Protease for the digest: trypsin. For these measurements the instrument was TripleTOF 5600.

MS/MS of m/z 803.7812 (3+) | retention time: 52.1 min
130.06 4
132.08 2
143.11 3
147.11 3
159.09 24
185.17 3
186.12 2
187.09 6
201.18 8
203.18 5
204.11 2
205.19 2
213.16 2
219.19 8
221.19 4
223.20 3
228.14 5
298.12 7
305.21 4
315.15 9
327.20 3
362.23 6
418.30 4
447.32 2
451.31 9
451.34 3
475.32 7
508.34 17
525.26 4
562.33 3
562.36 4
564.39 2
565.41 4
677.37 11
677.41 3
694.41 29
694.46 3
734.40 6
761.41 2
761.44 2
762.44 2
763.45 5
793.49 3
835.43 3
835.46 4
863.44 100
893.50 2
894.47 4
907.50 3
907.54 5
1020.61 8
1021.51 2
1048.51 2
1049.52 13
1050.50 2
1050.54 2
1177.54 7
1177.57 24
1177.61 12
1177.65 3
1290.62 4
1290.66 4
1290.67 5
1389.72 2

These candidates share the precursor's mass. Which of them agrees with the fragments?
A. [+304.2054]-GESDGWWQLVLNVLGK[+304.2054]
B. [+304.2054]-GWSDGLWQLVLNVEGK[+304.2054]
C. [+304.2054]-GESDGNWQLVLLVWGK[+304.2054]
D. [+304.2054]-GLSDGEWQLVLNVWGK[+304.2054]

D
Count of matched b and y ions: 3 for A, 3 for B, 6 for C and 16 for D.

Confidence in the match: very high
Ion assignments:
| m/z | ion |
|---|---|
| 863.44 | b6 |
| 694.41 | y3 |
| 1177.57 | b8 |
| 159.09 | imm W |
| 508.34 | y2 |
| 1049.52 | b7 |
| 677.37 | b4 |
| 451.31 | y1 |
| 1020.61 | y6 |
| 475.32 | b2 |
| 362.23 | b1 |
| 734.40 | b5 |
| 907.54 | y5 |
| 1290.67 | b9 |
| 305.21 | whole tag |
| 562.36 | b3 |
| 793.49 | y4 |
| 1389.72 | b10 |
| 447.32 | a2 |